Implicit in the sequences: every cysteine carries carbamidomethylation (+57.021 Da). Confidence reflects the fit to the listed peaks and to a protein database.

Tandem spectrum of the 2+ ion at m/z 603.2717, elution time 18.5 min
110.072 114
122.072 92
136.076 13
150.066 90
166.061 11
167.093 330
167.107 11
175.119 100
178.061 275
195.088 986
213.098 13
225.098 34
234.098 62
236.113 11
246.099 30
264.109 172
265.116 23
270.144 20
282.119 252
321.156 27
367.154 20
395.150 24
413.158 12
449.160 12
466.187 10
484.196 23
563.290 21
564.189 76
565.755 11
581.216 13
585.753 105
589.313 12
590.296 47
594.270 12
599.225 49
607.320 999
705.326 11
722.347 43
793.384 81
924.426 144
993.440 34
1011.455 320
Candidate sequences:
1. GHSMADPATYR [0.99]
Molecular formula: C50H76N16O17S
Explained intensity: 83%
Cleavages seen: 6 of 10
Taxon: Myxococcus xanthus
Measured neutral mass: 1204.529 Da
Identified fragments:
110.072 114 imm. H
122.072 92 ?
136.076 13 imm. Y
150.066 90 ?
166.061 11 ?
167.093 330 a2
167.107 11 ?
175.119 100 y1
178.061 275 ?
195.088 986 b2
213.098 13 ?
225.098 34 internal HS
234.098 62 ?
236.113 11 ?
246.099 30 ?
264.109 172 b3-H2O
265.116 23 internal TY
270.144 20 internal PAT
282.119 252 b3
321.156 27 y2-NH3
367.154 20 ?
395.150 24 b4-H2O
413.158 12 b4
449.160 12 ?
466.187 10 b5-H2O
484.196 23 b5
563.290 21 ?
564.189 76 ?
565.755 11 y10-H2O++
581.216 13 b6-H2O
585.753 105 ?
589.313 12 y5-H2O
590.296 47 y5-NH3
594.270 12 prec-H2O++
599.225 49 b6
607.320 999 y5
705.326 11 y6-NH3
722.347 43 y6
793.384 81 y7
924.426 144 y8
993.440 34 y9-H2O
1011.455 320 y9

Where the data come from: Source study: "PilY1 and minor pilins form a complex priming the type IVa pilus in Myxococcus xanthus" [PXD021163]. The sample is from Myxococcus xanthus DK 1622. Conditions of this sample: strain: DK1622 derivative. For digestion, trypsin was used. Tandem mass spectra were obtained on Q Exactive.